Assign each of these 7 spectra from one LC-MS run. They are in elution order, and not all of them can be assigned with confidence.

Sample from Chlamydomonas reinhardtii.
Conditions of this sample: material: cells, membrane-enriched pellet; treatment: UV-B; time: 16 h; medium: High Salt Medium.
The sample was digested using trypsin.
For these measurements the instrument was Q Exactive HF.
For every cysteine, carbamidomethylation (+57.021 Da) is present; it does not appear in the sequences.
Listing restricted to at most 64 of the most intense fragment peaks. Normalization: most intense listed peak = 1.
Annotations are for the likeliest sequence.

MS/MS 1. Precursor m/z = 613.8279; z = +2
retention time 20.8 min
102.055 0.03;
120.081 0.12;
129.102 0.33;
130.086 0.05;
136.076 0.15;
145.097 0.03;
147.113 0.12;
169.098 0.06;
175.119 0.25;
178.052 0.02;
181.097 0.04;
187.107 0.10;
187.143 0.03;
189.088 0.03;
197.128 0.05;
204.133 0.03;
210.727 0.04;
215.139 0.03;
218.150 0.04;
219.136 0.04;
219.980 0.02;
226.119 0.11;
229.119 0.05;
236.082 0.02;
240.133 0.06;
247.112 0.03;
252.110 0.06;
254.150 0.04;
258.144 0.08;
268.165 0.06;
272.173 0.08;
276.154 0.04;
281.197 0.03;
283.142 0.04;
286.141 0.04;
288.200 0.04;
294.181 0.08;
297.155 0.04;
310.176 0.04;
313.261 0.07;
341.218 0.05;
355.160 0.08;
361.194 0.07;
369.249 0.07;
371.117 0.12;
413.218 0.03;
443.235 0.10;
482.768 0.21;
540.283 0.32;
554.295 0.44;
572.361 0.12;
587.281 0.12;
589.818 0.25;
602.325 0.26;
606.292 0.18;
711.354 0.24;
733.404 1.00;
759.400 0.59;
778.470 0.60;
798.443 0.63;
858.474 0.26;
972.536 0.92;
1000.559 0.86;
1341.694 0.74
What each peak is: nothing assigned
Top candidate: unidentified

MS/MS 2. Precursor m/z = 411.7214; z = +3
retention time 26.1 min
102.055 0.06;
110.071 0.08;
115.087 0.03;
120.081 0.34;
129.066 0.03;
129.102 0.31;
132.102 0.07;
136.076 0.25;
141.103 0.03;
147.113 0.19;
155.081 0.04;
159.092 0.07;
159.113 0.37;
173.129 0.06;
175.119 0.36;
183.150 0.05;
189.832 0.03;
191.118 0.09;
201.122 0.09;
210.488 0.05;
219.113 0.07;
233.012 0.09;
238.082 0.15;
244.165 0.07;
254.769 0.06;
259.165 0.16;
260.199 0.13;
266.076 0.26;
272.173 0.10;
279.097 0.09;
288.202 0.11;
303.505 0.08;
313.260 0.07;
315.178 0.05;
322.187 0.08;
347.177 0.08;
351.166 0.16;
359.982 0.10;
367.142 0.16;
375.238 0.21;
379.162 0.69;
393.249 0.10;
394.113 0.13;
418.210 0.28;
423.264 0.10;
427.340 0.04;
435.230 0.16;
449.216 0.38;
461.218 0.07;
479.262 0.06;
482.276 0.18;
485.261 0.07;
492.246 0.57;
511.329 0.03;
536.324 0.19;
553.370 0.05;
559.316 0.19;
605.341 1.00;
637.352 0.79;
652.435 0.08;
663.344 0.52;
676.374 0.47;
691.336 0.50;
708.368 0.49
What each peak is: nothing assigned
Top candidate: no reliable match

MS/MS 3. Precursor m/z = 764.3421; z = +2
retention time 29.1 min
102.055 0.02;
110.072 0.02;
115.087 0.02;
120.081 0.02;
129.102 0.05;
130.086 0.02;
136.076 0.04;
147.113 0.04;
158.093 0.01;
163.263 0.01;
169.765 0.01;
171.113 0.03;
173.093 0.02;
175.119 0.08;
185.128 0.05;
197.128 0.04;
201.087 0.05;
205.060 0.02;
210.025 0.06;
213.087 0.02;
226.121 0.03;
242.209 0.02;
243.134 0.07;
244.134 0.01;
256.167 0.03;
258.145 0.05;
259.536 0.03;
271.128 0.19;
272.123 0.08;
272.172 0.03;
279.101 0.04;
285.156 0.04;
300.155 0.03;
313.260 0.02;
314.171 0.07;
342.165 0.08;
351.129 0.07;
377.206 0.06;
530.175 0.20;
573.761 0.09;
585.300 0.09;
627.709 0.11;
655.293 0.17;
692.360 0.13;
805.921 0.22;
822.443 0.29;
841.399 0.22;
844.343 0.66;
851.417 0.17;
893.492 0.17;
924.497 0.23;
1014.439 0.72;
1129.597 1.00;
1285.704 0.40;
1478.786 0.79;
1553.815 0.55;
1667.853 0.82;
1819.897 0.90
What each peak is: nothing assigned
Top candidate: no reliable match

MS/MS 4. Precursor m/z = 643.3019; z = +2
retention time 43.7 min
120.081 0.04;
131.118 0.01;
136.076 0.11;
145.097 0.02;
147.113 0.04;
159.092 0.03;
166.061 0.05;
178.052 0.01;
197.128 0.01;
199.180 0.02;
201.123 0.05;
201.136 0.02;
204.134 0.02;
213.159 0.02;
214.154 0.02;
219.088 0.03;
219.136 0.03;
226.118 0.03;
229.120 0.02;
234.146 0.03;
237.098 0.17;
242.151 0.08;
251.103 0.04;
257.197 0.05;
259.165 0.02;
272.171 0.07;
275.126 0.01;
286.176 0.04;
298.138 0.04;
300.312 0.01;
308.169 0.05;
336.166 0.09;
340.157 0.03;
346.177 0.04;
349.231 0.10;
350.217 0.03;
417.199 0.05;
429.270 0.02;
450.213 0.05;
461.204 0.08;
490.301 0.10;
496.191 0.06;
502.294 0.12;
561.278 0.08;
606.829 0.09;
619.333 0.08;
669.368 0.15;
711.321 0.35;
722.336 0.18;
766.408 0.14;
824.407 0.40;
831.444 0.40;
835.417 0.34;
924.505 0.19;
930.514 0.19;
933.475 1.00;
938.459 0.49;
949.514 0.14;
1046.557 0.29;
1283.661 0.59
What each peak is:
450.213,y4
711.321,y6 +NF
824.407,y7 +L
938.459,y8 +N
120.081,immonium F
136.076,immonium Y
Top candidate: SPYNLNFMGSR (low, 45%)

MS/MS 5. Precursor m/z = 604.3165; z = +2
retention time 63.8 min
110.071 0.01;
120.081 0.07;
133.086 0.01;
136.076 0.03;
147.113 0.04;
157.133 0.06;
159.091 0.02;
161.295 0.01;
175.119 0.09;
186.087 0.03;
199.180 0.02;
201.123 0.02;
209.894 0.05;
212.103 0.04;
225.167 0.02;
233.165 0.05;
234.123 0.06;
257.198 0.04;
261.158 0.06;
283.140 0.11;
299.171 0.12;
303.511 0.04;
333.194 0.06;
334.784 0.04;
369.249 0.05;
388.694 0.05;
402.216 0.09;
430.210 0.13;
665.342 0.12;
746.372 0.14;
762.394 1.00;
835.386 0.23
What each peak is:
147.113,y1 +K
333.194,y2 +W
665.342,y5 +NAF
762.394,y6 +P
299.171,b3 +LAN
157.133,a2
186.087,internal AN
212.103,internal PN
283.140,internal PNA
430.210,internal ANFP
120.081,immonium F
159.091,immonium W
Top candidate: LANFPNAFWK (medium, 75%)

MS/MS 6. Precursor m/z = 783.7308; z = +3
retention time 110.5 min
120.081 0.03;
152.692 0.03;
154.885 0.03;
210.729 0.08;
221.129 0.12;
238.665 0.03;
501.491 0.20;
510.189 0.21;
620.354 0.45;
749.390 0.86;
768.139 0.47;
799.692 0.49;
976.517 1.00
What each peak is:
620.354,y5
749.390,y6 +E
976.517,y8 +NI
120.081,immonium F
Top candidate: SSM(+15.99)GQDISPIDLLNIEVFAQR (low, 60%)

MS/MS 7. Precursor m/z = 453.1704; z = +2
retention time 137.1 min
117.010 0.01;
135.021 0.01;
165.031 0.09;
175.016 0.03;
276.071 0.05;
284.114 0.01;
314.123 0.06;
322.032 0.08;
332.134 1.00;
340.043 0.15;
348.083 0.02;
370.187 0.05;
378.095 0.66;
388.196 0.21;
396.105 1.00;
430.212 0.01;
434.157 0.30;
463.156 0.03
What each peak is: nothing assigned
Top candidate: unknown